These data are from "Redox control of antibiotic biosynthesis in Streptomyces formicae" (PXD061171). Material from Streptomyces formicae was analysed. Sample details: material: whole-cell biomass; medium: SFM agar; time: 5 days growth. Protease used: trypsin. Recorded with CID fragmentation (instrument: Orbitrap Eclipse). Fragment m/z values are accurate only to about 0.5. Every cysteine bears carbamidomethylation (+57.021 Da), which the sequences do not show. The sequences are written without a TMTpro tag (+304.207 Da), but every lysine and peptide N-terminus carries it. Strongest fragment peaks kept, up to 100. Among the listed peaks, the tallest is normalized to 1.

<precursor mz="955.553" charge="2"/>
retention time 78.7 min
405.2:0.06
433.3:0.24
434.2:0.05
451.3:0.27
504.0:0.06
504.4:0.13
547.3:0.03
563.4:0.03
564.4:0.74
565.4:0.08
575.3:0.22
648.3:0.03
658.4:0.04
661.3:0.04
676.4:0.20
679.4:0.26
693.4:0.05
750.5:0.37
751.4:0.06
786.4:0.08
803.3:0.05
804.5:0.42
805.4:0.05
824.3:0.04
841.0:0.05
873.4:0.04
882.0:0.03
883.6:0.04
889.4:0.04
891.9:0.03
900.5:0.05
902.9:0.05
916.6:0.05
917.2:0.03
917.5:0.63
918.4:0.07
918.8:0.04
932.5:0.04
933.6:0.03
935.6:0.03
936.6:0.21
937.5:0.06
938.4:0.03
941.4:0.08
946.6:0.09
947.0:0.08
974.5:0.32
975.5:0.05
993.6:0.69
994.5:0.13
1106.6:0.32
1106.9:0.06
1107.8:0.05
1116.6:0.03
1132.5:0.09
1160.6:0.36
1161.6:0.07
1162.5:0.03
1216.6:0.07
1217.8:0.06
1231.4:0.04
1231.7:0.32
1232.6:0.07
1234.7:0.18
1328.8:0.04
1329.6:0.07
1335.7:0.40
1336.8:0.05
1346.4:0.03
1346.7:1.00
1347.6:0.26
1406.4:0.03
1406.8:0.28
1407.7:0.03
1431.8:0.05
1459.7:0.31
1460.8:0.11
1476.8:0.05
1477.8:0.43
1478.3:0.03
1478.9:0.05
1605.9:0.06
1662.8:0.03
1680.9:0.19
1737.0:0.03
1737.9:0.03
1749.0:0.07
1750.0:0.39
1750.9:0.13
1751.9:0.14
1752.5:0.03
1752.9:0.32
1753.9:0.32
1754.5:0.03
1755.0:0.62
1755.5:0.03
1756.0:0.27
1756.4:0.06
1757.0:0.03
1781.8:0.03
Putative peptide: QAATQLGWADLK [99%]
Chemical formula: C74[13C]14H142N18[15N]4O24; Bonds covered: 11 of 11; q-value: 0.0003; From protein: Aminopeptidase (KY5_1803c, A0A291Q4Z8); Position in protein: 334-345; Taxon: Streptomyces formicae; Observed mass: 1909.091 Da; Order not shown by the fragments: none
Interpreted peaks:
- y1, 451.3
- y2, 564.4
- y3, 679.4
- y4, 750.5
- y5, 936.6
- y6, 993.6
- y7, 1106.6
- y8, 1234.7
- y9, 1335.7
- y10, 1406.8
- y11, 1477.8
- b1, 433.3
- b2, 504.4
- b3, 575.3
- b4, 676.4
- b5, 804.5
- b6, 917.5
- b7, 974.5
- b8, 1160.6
- b9, 1231.7
- b10, 1346.7
- b11, 1459.7
- b4-H2O, 658.4
- b5-H2O, 786.4
- b6-NH3, 900.5
- b10-H2O, 1328.8
- a1, 405.2
- a4, 648.3
- a11, 1431.8
- b1 13C, 434.2
- y2 13C, 565.4
- y4 13C, 751.4
- b5 13C, 805.4
- b6 13C, 918.4
- y5 13C, 937.5
- b7 13C, 975.5
- y6 13C, 994.5
- b8 13C, 1161.6
- b9 13C, 1232.6
- y9 13C, 1336.8
- b10 13C, 1347.6
- y10 13C, 1407.7